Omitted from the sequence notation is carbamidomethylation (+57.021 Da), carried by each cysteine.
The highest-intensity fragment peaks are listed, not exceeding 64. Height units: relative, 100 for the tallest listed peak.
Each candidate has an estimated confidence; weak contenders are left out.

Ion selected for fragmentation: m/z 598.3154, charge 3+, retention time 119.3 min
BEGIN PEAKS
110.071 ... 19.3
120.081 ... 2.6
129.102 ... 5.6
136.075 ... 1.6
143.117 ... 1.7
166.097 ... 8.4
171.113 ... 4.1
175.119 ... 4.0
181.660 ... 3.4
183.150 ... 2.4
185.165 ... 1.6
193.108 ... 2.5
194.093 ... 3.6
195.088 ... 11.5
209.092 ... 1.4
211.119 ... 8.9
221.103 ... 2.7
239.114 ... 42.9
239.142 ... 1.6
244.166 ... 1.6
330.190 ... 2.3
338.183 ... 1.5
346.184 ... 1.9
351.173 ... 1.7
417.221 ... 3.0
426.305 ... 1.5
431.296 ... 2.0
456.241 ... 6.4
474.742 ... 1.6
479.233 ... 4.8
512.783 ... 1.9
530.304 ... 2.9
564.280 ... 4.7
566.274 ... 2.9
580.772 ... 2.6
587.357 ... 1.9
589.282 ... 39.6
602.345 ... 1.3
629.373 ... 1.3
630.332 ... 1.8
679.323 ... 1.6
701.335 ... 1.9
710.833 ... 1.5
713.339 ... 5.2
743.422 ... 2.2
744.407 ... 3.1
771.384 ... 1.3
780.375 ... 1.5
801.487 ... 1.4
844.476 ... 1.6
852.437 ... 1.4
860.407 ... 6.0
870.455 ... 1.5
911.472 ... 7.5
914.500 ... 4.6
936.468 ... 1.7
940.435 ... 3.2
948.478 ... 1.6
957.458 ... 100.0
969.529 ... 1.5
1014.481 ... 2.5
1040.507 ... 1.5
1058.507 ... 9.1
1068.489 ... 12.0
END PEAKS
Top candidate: EHLGQNTVGLDVLAGNR
Probability correct: 99%
Runners-up: none in contention
Calculated mass: 1791.9228 Da; Precursor mass error: +0.9 ppm; Bonds covered: 10 of 16; Protein: Probable conserved membrane protein (Rv3888c, O05456); Location: 163-179
Peak assignments: [(110.071, "imm(H)"), (175.119, "y1"), (239.114, "a2"), (346.184, "y3"), (417.221, "y4"), (530.304, "y5"), (629.373, "y6"), (679.323, "b6"), (744.407, "y7"), (780.375, "b7"), (914.500, "y9"), (936.468, "b9")]

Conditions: organism=Mycobacterium tuberculosis H37Rv. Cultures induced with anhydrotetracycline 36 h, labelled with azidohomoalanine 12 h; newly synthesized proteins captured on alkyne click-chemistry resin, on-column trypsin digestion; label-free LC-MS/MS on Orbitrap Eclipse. The enzyme used for digestion was trypsin. Spectra from Orbitrap Eclipse.